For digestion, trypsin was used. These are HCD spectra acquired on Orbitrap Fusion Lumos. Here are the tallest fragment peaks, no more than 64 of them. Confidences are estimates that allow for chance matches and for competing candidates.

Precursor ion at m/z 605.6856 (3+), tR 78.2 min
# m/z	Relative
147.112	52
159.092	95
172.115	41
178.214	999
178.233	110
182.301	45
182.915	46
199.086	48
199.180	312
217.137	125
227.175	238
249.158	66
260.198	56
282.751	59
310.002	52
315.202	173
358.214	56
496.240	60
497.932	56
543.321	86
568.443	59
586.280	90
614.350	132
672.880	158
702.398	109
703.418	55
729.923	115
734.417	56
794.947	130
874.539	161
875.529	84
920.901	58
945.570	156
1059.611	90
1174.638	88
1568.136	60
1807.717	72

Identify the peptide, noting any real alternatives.
LLMLGLDNAGK(gg)TTILK 99%

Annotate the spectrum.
{"147.112": "y1", "199.180": "a2", "227.175": "b2", "260.198": "y2", "358.214": "b3", "672.880": "y12²⁺", "794.947": "y14²⁺", "874.539": "y7", "945.570": "y8", "1059.611": "y9", "1174.638": "y10"}

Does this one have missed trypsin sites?
There are none.

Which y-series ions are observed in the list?
y1, y2, y7, y8, y9, y10, y12 and y14.